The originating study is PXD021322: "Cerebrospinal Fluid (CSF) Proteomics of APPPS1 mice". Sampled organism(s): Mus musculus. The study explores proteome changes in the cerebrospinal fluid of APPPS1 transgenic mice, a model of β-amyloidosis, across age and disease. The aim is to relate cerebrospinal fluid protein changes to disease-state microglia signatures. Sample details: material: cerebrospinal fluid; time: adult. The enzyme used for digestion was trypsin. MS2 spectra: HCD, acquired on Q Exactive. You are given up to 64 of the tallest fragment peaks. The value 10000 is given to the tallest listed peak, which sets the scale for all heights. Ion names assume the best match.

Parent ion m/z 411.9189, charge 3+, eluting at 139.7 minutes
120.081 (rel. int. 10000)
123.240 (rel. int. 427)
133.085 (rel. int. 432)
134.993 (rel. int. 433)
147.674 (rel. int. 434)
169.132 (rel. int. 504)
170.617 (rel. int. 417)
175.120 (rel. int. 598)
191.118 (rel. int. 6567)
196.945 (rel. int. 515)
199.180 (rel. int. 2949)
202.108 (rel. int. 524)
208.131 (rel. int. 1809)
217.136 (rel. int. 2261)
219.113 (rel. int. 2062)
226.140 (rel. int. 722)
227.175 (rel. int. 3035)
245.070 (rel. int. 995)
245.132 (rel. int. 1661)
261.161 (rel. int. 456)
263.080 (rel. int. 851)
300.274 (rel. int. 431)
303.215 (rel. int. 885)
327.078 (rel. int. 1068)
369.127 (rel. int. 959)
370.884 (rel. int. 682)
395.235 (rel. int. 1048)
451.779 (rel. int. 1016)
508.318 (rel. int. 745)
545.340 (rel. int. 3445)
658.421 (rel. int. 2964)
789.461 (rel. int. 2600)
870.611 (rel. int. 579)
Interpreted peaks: 120.08 Imm-F | 191.12 a2 | 545.34 y4 | 227.18 internal LL | 658.42 y5 | 199.18 internal LL-CO | 789.46 y6 | 217.14 internal LM-CO | 219.11 b2 | 245.13 internal LM | 395.24 y6 2+ | 451.78 y7 2+ | 303.22 y2 | 508.32 y8 2+ | 175.12 y1 | 261.16 internal FL
Top hit: AFLLMILEKR (high)
Modified residues: none; Theoretical neutral mass: 1232.7315 Da; Mass error: +2.7 ppm; Explained intensity: 78%; Backbone bonds with an ion: 7 of 9; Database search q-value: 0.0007; Species: Mus musculus; Precursor neutral mass: 1232.735 Da